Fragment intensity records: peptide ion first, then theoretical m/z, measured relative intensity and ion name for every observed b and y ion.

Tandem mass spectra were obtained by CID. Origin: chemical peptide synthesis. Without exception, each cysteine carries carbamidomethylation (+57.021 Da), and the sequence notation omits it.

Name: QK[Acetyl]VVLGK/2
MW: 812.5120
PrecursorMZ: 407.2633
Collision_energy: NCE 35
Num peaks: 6
204.134 7 y2
317.218 11 y3
334.211 1 b6++
398.240 100 b3
416.287 5 y4
515.355 5 y5

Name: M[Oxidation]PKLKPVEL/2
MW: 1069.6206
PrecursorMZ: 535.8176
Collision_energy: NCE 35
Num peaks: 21
243.641 5 b4++
245.095 12 b2
261.145 7 y2
349.726 2 y6++
356.215 2 b6++
360.213 3 y3
373.190 7 b3
405.749 34 b7++
413.773 61 y7++
457.266 40 y4
462.300 15 y8++
470.270 100 b8++
486.274 22 b4
585.361 16 y5
614.369 20 b5
698.445 38 y6
711.422 1 b6
810.491 37 b7
826.540 35 y7
923.592 5 y8
939.533 4 b8

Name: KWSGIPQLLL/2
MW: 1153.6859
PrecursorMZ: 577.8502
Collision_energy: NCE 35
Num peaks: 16
245.186 7 y2
315.182 5 b2
358.270 3 y3
402.214 3 b3
455.761 21 b8++
459.235 3 b4
486.329 2 y4
512.303 100 b9++
572.319 40 b5
583.381 35 y5
669.372 2 b6
753.487 2 y7
797.430 6 b7
840.519 2 y8
910.515 25 b8
1023.599 6 b9

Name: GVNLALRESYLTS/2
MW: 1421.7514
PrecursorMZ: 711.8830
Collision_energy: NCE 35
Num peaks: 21
207.098 2 y2
320.182 4 y3
455.261 2 b5
483.245 7 y4
552.296 6 b10++
568.345 4 b6
570.277 1 y5
576.817 1 y10++
608.838 29 b11++
633.838 2 y11++
659.362 100 b12++
683.372 4 y12++
699.320 1 y6
724.446 6 b7
853.489 6 b8
855.421 6 y7
940.521 27 b9
968.505 6 y8
1039.542 3 y9
1103.584 28 b10
1216.668 33 b11

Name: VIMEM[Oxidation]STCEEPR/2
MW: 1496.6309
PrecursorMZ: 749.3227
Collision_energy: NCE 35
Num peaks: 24
213.160 1 b2
272.172 24 y2
344.200 3 b3
396.171 4 y6++
401.214 15 y3
473.243 6 b4
513.205 4 y8++
530.257 18 y4
577.726 9 y9++
620.278 15 b5
643.247 100 y10++
690.288 24 y5
699.789 9 y11++
707.310 9 b6
791.335 15 y6
808.358 4 b7
878.367 30 y7
968.389 9 b8
1025.403 27 y8
1097.431 10 b9
1154.445 24 y9
1226.474 31 b10
1285.486 19 y10
1323.526 3 b11

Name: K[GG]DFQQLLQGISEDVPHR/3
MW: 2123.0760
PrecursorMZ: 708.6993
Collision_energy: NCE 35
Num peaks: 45
205.119 1 y3++
253.124 3 b3++
254.653 2 y4++
312.178 6 y2
317.153 2 b4++
358.172 7 b2
376.688 4 y6++
381.182 5 b5++
409.231 89 y3
420.204 14 y7++
437.725 13 b6++
476.746 9 y8++
494.267 10 b7++
505.241 29 b3
508.299 36 y4
558.296 18 b8++
569.286 25 y10++
586.807 34 b9++
623.326 42 y5
625.828 17 y11++
633.299 20 b4
643.349 33 b10++
682.370 18 y12++
686.865 34 b11++
746.399 8 y13++
751.386 8 b12++
752.369 35 y6
761.358 16 b5
808.899 28 b13++
810.429 13 y14++
839.401 100 y7
858.434 25 b14++
874.442 33 b6
883.963 14 y15++
906.960 11 b15++
941.476 15 y16++
952.485 13 y8
975.489 14 b16++
987.526 25 b7
1009.506 33 y9
1115.584 14 b8
1137.565 12 y10
1172.606 10 b9
1250.649 1 y11
1285.690 7 b10

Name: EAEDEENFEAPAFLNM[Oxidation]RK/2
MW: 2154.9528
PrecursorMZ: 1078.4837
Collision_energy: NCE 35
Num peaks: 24
564.292 11 y4
574.199 5 b5
677.376 11 y5
703.242 8 b6
727.366 8 y12++
791.888 5 y13++
817.285 5 b7
824.445 32 y6
856.409 73 y14++
895.482 3 y7
913.923 22 y15++
964.353 8 b8
978.444 8 y16++
992.535 100 y8
1005.431 5 b17++
1013.962 5 y17++
1063.572 49 y9
1093.396 5 b9
1164.433 19 b10
1192.614 19 y10
1332.523 3 b12
1339.683 11 y11
1453.726 8 y12
1582.768 3 y13

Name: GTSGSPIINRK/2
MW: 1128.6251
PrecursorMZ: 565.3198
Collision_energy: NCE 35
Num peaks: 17
303.130 3 b4
370.742 18 y6++
390.162 8 b5
417.257 14 y3
442.769 15 y8++
486.285 46 y9++
492.267 2 b10++
530.341 18 y4
536.809 4 y10++
600.299 1 b7
643.425 4 y5
713.383 1 b8
740.478 100 y6
827.426 7 b9
884.531 7 y8
971.563 6 y9
983.527 4 b10

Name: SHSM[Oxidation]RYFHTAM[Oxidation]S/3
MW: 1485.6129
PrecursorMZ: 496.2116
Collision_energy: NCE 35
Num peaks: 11
225.098 30 b2
253.085 37 y2
425.170 10 y4
463.203 30 b7++
531.732 30 b8++
582.256 20 b9++
588.252 7 y9++
617.775 73 b10++
631.768 100 y10++
691.292 43 b11++
700.298 10 y11++

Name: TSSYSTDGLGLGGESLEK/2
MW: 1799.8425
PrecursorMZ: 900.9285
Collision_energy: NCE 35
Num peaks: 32
276.119 3 b3
389.239 3 y3
439.182 4 b4
476.271 15 y4
526.214 3 b5
587.801 6 y12++
605.314 4 y5
627.262 3 b6
638.325 1 y13++
662.336 24 y6
681.841 3 y14++
719.357 96 y7
742.289 19 b7
799.310 3 b8
806.889 28 y16++
832.441 28 y8
850.405 4 y17++
889.463 100 y9
912.395 7 b9
969.416 7 b10
1002.547 10 y10
1059.568 52 y11
1082.500 21 b11
1139.521 7 b12
1174.595 25 y12
1196.543 1 b13
1275.643 25 y13
1325.586 10 b14
1362.675 34 y14
1412.618 3 b15
1525.702 7 b16
1654.744 10 b17

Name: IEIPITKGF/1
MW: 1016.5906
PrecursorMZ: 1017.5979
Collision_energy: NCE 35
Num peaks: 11
351.203 7 y3
356.218 2 b3
452.250 22 y4
453.271 10 b4
565.334 2 y5
566.355 7 b5
662.387 100 y6
667.403 20 b6
775.471 46 y7
795.497 14 b7
852.519 36 b8